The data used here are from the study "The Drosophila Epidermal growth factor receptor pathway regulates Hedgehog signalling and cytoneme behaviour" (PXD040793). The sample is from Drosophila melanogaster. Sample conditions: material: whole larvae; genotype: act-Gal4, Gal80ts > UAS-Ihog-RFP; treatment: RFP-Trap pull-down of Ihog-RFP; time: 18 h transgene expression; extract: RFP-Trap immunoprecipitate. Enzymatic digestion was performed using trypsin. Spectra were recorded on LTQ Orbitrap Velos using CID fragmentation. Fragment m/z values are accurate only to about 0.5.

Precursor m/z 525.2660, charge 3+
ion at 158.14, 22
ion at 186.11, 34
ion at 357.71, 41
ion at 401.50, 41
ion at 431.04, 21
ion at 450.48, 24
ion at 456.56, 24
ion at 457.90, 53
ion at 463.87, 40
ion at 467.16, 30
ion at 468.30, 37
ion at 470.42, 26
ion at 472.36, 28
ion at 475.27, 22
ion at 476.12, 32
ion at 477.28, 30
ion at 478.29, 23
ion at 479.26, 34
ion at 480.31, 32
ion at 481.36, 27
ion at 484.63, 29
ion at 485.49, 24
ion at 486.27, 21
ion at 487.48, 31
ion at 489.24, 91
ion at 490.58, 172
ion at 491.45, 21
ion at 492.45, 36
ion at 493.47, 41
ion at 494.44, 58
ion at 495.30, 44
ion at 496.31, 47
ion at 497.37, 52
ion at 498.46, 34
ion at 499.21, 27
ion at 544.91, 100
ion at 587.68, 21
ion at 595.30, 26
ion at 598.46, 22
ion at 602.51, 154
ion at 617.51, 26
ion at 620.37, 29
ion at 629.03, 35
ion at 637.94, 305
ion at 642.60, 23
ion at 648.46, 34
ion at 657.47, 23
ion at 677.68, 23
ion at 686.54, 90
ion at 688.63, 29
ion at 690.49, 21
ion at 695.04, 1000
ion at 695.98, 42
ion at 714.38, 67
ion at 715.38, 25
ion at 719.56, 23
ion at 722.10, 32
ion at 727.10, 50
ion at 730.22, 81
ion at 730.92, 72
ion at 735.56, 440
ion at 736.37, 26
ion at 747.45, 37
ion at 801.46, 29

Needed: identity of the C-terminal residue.
Lysine [K].

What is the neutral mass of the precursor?
Computed: 1572.776 Da. Method: (m/z − 1.00728) × 3.

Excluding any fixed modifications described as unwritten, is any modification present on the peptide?
Nope.

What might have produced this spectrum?
#1 NANADSSLSPDQVKK (prob. 0.99)

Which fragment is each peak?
{"y5": 617.51, "y7": 801.46, "y10++": 544.91, "y11++": 602.51, "y12++": 637.94, "y13++": 695.04, "y14++": 730.22, "b2": 186.11, "a2": 158.14}

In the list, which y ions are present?
y5, y7, y10, y11, y12, y13 and y14.

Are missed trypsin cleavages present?
missed=1; after K14.

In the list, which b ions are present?
b2.